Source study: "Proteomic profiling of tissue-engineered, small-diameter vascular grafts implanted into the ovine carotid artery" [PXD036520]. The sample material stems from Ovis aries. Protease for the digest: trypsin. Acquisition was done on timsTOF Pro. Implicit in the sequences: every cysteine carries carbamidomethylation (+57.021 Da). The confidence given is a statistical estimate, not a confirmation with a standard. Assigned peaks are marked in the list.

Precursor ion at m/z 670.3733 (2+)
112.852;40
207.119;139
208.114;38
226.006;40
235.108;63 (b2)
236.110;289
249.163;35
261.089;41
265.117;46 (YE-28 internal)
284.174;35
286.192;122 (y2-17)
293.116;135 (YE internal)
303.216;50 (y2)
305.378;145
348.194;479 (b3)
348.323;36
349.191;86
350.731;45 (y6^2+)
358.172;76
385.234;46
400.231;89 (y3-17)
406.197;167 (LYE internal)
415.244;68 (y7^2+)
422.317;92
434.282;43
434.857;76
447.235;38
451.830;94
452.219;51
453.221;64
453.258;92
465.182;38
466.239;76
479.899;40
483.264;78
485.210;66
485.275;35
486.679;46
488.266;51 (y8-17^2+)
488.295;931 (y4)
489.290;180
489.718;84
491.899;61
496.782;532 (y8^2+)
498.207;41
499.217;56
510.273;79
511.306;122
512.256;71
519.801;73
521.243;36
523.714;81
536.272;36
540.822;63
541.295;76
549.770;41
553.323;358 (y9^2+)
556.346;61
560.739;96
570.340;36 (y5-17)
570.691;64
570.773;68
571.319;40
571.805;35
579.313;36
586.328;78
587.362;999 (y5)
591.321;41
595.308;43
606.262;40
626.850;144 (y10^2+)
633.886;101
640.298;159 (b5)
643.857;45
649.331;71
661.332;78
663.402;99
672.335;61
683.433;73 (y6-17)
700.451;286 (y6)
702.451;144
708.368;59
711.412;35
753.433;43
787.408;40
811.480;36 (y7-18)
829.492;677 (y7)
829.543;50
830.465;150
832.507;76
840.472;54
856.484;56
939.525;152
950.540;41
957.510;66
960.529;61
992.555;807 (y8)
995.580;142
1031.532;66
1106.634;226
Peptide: SFLYEIVANKR
Assignment confidence: 0.99
Elemental formula: C62H98N16O17; Mass error: +1.8 ppm; Intensity explained: 53%; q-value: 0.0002; Measured neutral mass: 1338.732 Da; Order not fixed by the main ion series: A8-N9, K10-R11